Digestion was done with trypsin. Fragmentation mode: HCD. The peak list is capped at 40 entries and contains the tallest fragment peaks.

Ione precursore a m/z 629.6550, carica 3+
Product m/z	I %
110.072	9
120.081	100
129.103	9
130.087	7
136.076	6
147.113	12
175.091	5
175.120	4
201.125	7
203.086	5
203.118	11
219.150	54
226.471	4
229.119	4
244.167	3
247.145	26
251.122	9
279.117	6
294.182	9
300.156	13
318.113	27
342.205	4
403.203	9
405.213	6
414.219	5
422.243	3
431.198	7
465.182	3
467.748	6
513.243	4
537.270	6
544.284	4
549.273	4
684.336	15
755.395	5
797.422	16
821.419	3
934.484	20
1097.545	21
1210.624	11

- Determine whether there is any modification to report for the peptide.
  No, none to report.

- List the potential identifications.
  VFMADIIYHLFDQFK, 99%

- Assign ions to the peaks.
  - imm H, 110.072
- imm F, 120.081
- y1-H2O, 129.103
- y1-NH3, 130.087
- imm Y, 136.076
- y1, 147.113
- int. MA-CO, 175.091
- int. DI-CO, 201.125
- int. MA, 203.086
- a2, 219.150
- int. DI, 229.119
- b2, 247.145
- int. FM-CO, 251.122
- int. FM, 279.117
- y2, 294.182
- int. ADI, 300.156
- int. MAD, 318.113
- int. DII, 342.205
- y3-NH3, 405.213
- int. IYH, 414.219
- y3, 422.243
- int. MADI, 431.198
- int. FMAD, 465.182
- y7++, 467.748
- y4, 537.270
- y8++, 549.273
- y5, 684.336
- y12++, 755.395
- y6, 797.422
- y7, 934.484
- y8, 1097.545
- y9, 1210.624

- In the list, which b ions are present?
  b2.

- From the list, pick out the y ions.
  y1, y2, y3, y4, y5, y6, y7, y8, y9 and y12.

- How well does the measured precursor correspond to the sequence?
  The calculated m/z is 629.6552, so the error is -0.3 ppm.